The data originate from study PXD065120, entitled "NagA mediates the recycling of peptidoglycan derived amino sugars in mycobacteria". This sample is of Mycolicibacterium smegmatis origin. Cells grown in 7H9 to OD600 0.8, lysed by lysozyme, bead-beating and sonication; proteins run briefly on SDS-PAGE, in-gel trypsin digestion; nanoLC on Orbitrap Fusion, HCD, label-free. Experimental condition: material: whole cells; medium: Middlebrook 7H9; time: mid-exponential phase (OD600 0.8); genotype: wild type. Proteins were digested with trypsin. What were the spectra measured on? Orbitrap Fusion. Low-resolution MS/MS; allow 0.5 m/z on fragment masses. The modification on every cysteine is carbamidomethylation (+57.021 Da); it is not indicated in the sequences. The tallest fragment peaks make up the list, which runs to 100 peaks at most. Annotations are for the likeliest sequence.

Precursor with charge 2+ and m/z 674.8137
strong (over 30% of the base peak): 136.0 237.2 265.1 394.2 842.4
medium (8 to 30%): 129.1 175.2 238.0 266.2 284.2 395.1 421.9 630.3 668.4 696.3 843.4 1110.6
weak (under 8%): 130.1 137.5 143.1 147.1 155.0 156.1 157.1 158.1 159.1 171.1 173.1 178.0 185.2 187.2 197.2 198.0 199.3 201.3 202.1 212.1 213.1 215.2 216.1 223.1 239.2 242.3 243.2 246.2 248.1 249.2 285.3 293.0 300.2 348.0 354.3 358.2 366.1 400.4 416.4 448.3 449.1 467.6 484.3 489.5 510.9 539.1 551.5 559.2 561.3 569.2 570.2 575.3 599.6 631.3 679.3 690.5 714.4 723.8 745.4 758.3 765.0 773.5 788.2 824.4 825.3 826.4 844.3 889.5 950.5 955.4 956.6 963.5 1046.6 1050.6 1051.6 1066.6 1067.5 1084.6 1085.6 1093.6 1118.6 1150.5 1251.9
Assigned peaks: 147.1 y1 | 284.2 y2 | 630.3 y5 | 842.4 y7 | 421.9 y7 2+ | 955.4 y8 | 1084.6 y9 | 265.1 b2 | 394.2 b3 | 129.1 y1-H2O | 824.4 y7-H2O | 1066.6 y9-H2O | 1067.5 y9-NH3 | 237.2 a2 | 366.1 a3 | 136.0 immonium Y | 395.1 b3 isotope | 631.3 y5 isotope | 843.4 y7 isotope
Peptide candidates:
#1 TYEIPDSMQHK, secure
Modifications: none
Calculated monoisotopic mass: 1347.6129 Da
Explained intensity: 52%
Bonds covered: 6 of 10
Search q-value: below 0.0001
Order not shown by the fragments: T1-Y2, P5-D6, S7-Q9